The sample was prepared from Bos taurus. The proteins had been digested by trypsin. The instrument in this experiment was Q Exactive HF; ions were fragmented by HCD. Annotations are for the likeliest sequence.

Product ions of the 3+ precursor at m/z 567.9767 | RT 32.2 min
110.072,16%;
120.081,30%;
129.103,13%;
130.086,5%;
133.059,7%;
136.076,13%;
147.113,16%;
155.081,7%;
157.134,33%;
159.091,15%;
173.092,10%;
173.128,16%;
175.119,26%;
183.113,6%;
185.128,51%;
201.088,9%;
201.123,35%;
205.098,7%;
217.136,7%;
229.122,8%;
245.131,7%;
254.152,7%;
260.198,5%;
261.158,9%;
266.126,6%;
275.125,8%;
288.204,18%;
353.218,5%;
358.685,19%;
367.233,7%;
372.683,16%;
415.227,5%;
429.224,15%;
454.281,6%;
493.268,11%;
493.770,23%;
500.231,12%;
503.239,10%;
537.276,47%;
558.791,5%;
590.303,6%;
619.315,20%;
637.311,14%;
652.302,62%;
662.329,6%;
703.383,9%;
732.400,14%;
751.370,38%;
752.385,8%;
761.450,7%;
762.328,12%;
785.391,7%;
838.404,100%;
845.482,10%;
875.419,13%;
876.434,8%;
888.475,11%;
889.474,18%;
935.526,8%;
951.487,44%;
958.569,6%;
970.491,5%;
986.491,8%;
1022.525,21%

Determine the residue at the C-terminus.
Arginine [R].

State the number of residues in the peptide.
A total of 15 residues.

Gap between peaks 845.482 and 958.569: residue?
Observed 113.087, residue mass 113.084, matched to leucine or isoleucine (L/I).

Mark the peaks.
* 110.072 = imm. H
* 120.081 = imm. F
* 175.119 = y1
* 266.126 = b2
* 372.683 = b6++
* 429.224 = b7++
* 500.231 = b4
* 619.315 = y6
* 732.400 = y7
* 845.482 = y8
* 958.569 = y9

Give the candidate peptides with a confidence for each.
HQPHPFLLLGTTANR
Confidence: almost certain
Other candidates: none found
Likely co-fragmented peptide: LALSVDGAYAR, charge 2, m/z 568.31; its peaks: b2 185.128, y5 537.276, y6 652.302, y7 751.370, y8 838.404, y9 951.487, y10 1022.525